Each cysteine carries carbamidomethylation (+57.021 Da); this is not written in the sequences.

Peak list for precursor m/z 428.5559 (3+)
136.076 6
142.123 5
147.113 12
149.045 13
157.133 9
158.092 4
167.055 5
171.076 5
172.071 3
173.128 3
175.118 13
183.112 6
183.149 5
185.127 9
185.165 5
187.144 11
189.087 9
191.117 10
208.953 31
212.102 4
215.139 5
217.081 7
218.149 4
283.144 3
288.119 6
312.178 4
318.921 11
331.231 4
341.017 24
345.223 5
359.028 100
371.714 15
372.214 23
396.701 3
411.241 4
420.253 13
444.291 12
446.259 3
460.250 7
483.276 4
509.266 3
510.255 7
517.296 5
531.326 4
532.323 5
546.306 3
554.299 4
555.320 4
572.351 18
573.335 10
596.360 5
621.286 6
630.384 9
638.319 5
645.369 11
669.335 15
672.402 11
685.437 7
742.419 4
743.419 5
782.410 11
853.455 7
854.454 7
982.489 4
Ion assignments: 669.34 y5 | 175.12 y1 | 187.14 a2 | 782.41 y6 | 854.45 y7 iso1 | 853.46 y7 | 215.14 b2 | 554.30 y4 | 982.49 y8 | 158.09 y1-NH3 | 312.18 y2
Candidates: {"ITSEAIDELHR": "probable"}
Molecular formula: C54H90N16O20; Calculated monoisotopic mass: 1282.6517 Da; Mass error: -4.6 ppm; Matched intensity: 14%; Backbone bonds with an ion: 8 of 10; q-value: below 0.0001; Measured neutral mass: 1282.646 Da; Order taken from the database: I1-T2, E8-L9
Apparently also in the isolation window: LPNSVLGR [z=2] - 345.22 y3 | 444.29 y4 | 531.33 y5 | 645.37 y6 | 742.42 y7

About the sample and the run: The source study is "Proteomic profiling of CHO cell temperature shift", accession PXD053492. Origin (species): Cricetulus griseus. Sample details: strain: CHO-K1 (monoclonal antibody producing); material: cells; medium: SFM-II; treatment: temperature shift to 31 °C. Protein digestion was performed with trypsin. Setup: Orbitrap Eclipse, HCD.